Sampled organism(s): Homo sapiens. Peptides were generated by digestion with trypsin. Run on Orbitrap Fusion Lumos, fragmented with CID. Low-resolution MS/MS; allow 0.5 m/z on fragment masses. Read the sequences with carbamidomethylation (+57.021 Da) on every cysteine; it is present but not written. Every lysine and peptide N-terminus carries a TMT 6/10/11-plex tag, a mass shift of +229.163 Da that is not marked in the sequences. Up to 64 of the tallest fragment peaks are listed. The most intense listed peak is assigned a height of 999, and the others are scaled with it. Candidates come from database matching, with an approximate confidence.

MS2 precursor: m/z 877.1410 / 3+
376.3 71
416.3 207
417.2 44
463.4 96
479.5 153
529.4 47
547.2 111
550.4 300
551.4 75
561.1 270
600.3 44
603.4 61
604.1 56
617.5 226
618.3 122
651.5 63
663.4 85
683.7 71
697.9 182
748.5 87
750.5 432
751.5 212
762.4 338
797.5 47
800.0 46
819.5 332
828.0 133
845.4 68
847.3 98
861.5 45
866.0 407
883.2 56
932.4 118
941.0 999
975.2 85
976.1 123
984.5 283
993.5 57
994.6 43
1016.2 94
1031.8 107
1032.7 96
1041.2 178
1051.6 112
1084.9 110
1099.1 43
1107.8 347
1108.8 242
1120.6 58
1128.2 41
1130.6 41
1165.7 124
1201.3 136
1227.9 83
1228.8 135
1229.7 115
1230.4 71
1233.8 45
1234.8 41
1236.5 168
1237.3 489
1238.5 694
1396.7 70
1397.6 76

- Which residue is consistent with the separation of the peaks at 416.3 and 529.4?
  Measured gap 113.1 versus residue mass 113.1: a match to leucine or isoleucine (L/I).

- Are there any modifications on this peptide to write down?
  No, none.

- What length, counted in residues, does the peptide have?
  Length: 17 residues.

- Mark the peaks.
  376.3 -> y1+, 463.4 -> y2+, 550.4 -> y3+, 663.4 -> y4+, 750.5 -> y5+, 993.5 -> y7+, 1236.5 -> y9+, 1396.7 -> y10+, 416.3 -> b2+, 529.4 -> b3+, 600.3 -> b4+, 479.5 -> b5++, 1120.6 -> b6+, 561.1 -> b6++, 1233.8 -> b7+, 617.5 -> b7++, 697.9 -> b8++, 762.4 -> b9++, 883.2 -> b11++, 828.0 -> y12-H2O++, 975.2 -> b13-H2O++, 1031.8 -> b14-H2O++, 1107.8 -> y15++ or y8+, 417.2 -> b2+ 13C, 551.4 -> y3+ 13C, 751.5 -> y5+ 13C, 994.6 -> y7+ 13C, 1234.8 -> b7+ 13C, 1397.6 -> y10+ 13C

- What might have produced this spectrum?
  ADLAKYICENQDSISSK
Probability correct: 0.99
Could also be: none found